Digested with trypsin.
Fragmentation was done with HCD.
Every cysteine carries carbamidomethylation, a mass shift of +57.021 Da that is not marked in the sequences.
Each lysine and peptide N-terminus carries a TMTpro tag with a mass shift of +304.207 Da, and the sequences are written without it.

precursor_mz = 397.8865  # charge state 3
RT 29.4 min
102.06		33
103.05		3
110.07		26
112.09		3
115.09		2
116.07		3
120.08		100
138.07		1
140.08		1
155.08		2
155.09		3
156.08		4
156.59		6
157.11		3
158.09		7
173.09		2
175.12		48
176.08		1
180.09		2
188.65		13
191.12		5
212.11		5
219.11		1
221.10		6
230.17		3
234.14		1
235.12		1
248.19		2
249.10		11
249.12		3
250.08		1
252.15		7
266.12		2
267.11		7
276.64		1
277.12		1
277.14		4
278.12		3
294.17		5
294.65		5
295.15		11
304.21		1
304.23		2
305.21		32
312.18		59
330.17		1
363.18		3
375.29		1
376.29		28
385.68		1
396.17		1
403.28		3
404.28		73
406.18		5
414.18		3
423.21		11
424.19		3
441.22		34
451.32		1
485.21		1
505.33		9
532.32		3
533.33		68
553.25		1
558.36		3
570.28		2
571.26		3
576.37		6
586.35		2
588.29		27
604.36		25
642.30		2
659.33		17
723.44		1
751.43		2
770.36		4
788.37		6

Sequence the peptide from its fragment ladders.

The 3+ precursor ion, m/z 397.8865, has neutral mass 1190.638 Da.

y series, reading in from the C-terminus, initial value water plus a proton (19.018):
y1 175.12: +156.10 = R
y2 312.18: +137.06 = H
y3 441.22: +129.04 = E
y4 588.29: +147.07 = F
y5 659.33: +71.04 = A
y6 788.37: +129.04 = E
From the end of the y ladder to the whole peptide (MH+): 403.27 = V with the terminal +304.21

The b ions, taken from the N-terminus, build up from a proton (1.007):
b1 404.28: +403.27 = V with the terminal +304.21
b2 533.33: +129.05 = E
b3 604.36: +71.03 = A
b4 751.43: +147.07 = F
Last b ion to whole peptide (MH+, less water): 422.20 = an unassigned stretch

Matched peptide: VEAFEHR. Calculated mass: 1190.637 Da.

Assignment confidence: secure
Peak labels:
102.06: imm. E
110.07: imm. H
112.09: imm. R-NH3
120.08: imm. F
156.59: y2++
157.11: y1-H2O+
158.09: y1-NH3+
175.12: y1+
191.12: int. AF-CO
212.11: y3-H2O++
219.11: int. AF
249.10: int. EH-H2O
249.12: int. FE-CO
267.11: int. EH
277.12: int. FE
294.17: y2-H2O+
294.65: y4++
295.15: y2-NH3+
305.21: whole tag
312.18: y2+
330.17: y5++
376.29: a1+
385.68: y6-H2O++
396.17: int. FEH-H2O
404.28: b1+
414.18: int. FEH
423.21: y3-H2O+
424.19: y3-NH3+
441.22: y3+
485.21: int. AFEH
505.33: a2+
533.33: b2+
570.28: y4-H2O+
571.26: y4-NH3+
576.37: a3+
586.35: b3-H2O+
588.29: y4+
604.36: b3+
642.30: y5-NH3+
659.33: y5+
723.44: a4+
751.43: b4+
770.36: y6-H2O+
788.37: y6+